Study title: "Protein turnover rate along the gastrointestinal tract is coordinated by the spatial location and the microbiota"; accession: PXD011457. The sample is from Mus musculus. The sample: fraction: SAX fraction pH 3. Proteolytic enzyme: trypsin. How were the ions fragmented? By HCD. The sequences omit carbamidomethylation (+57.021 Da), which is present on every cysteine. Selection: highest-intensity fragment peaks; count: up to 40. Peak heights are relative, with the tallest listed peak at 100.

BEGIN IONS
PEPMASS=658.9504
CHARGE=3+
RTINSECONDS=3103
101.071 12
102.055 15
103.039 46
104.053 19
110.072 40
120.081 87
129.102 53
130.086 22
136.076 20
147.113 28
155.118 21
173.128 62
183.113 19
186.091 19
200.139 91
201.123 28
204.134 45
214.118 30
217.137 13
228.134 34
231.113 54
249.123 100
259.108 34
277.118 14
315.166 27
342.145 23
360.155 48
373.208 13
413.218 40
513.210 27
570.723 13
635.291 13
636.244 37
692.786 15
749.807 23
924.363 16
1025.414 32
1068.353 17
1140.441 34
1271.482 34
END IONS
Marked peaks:
y1 +K	147.11
y2 +G	204.13
y5 +RCD	635.29
y7 +CE	924.36
y8 +T	1025.41
y8++	513.21
y9 +D	1140.44
y9++	570.72
y10 +M	1271.48
y10++	636.24
y11++ +I	692.79
y12++ +N	749.81
b2 +EF	277.12
y1-H2O	129.10
y1-NH3	130.09
b2-H2O	259.11
b3-H2O	360.16
a1	102.06
a2	249.12
internal-TV-CO	173.13
internal-TV-H2O	183.11
internal-NI-CO	200.14
internal-TV	201.12
internal-VN	214.12
internal-NI	228.13
internal-TVN	315.17
immonium M	104.05
immonium F	120.08
Putative peptide: EFTVNIMDTCERCDGK (very strong, 99%)
Modifications: only the fixed ones
Monoisotopic mass: 1973.8281 Da
Mass error: +0.6 ppm
Matched intensity: 76%
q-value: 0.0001
Source protein: DnaJ homolog subfamily A member 3, mitochondrial (Dnaja3, Q99M87)
Residues: 227-242
Protein's organism: Mus musculus
Neutral mass: 1973.829 Da
Order not shown by the fragments: E1-F2, T3-V4, C10-E11, R12-D14